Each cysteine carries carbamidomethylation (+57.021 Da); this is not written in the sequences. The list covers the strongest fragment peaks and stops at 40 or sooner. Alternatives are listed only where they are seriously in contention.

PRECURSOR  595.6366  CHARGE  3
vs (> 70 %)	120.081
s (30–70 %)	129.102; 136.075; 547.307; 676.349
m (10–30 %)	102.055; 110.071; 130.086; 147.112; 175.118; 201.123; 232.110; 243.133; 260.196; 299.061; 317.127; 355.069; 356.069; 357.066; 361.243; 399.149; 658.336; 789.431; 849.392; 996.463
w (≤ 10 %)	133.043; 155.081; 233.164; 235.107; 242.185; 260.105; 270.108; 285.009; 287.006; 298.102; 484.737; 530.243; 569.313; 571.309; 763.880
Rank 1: LKEEAYDFLEADTLK
Chance of being right: 99%
Chemical formula: C81H125N17O28 | Theoretical neutral mass: 1783.8880 Da | Mass error: -0.0 ppm | Cleavages seen: 9 of 14 | From protein: BMA-ENPL-1, isoform b (bma-enpl-1, A0A1P6C609) | Position in protein: 259-273 | Peptide ends: one end was not made by the enzyme
Explained peaks: 102.055 is imm E, 120.081 is imm F, 129.102 is y_1-18, 130.086 is y_1-17, 136.075 is imm Y, 147.112 is y_1, 235.107 is int. AY, 242.185 is b_2, 243.133 is int. LE, 260.196 is y_2, 361.243 is y_3, 547.307 is y_5, 571.309 is b_5, 658.336 is y_6-18, 676.349 is y_6, 789.431 is y_7, 849.392 is b_7, 996.463 is b_8

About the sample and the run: Organism: Brugia malayi. The protein sample was treated with trypsin for digestion. Acquisition: HCD on Q Exactive.